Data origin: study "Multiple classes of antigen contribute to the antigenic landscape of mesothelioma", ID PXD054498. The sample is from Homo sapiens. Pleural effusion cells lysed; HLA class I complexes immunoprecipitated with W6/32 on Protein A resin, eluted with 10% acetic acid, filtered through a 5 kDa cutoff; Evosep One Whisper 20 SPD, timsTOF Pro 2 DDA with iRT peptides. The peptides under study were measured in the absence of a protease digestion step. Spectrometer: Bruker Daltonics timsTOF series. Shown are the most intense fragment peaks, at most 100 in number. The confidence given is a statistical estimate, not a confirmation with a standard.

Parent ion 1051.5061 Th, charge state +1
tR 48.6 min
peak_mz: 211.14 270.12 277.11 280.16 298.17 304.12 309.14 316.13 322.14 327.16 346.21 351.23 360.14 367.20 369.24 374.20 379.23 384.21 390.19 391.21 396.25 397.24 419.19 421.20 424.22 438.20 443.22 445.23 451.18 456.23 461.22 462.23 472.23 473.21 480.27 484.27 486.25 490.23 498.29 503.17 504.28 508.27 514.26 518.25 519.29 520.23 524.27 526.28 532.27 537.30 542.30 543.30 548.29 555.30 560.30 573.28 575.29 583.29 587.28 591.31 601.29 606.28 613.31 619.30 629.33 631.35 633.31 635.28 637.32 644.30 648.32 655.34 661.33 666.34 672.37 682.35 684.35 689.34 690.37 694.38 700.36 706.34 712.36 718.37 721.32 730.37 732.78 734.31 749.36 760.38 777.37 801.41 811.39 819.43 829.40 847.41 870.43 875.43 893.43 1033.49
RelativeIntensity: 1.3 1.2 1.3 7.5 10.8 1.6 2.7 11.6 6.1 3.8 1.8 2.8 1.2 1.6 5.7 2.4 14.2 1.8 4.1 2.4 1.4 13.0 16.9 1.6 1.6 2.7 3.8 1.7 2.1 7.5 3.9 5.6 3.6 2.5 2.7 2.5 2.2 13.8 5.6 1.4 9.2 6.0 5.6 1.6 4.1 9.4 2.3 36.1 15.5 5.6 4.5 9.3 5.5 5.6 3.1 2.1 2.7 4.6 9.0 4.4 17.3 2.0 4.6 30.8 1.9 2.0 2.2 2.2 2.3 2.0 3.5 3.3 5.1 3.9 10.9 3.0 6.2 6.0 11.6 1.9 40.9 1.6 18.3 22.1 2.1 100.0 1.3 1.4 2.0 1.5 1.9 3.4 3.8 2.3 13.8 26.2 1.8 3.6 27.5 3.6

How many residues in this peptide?
It contains 9 residues.

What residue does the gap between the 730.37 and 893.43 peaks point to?
The two peaks differ by 163.06; this matches tyrosine (Y), residue mass 163.06.

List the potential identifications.
- SAYPLSVEW - secure

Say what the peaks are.
m/z 211.14: int(PL)
m/z 280.16: int(PLS-H2O)
m/z 298.17: int(PLS)
m/z 322.14: b3
m/z 374.20: int(YPL)
m/z 397.24: int(PLSV)
m/z 419.19: b4
m/z 504.28: a5
m/z 514.26: b5-H2O
m/z 520.23: y4
m/z 526.28: int(PLSVE)
m/z 532.27: b5
m/z 591.31: a6
m/z 601.29: b6-H2O
m/z 619.30: b6
m/z 690.37: a7
m/z 700.36: b7-H2O
m/z 712.36: y6-H2O
m/z 718.37: b7
m/z 730.37: y6
m/z 819.43: a8
m/z 829.40: b8-H2O
m/z 847.41: b8
m/z 875.43: y7-H2O
m/z 893.43: y7
m/z 1033.49: p-H2O

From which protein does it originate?
Periodic tryptophan protein 1 homolog (PWP1, Q13610), residues 185 to 193.

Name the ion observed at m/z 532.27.
m/z 532.27 is identified as b5, representing the first 5 residues (SAYPL), charge 1+.

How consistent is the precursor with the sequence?
Referenced to the computed m/z of 1051.5095, the error is -3.2 ppm.